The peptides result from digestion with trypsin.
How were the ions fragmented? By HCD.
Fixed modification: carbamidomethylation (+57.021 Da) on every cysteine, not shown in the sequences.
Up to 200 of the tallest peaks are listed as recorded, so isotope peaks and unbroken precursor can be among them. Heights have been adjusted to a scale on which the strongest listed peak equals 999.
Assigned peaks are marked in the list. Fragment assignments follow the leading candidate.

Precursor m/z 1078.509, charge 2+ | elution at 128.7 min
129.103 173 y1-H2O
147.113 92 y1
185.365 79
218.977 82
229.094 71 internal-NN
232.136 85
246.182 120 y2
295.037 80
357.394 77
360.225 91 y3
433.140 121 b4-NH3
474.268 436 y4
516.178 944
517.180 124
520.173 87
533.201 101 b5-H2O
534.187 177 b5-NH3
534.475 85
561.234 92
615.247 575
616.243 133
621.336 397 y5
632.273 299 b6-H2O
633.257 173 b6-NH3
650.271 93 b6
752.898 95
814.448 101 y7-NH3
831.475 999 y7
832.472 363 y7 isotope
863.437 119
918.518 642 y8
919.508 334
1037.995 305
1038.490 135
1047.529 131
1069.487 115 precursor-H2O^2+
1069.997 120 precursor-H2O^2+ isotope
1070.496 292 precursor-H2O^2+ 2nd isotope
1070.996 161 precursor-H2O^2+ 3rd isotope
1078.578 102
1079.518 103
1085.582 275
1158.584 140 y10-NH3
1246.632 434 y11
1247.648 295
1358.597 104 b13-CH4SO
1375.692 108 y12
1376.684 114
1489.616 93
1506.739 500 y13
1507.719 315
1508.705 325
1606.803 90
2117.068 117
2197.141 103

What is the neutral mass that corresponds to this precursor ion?
A neutral mass of 2155.003 Da follows from (m/z − 1.00728) × 2.

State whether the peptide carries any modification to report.
Yes, it bears oxidation on M4.

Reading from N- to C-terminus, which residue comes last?
It is lysine (K).

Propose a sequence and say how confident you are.
QSSM(ox)TVMEAQESPLFNNVK (0.99)

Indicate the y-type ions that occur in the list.
y1, y2, y3, y4, y5, y7, y8, y11, y12 and y13.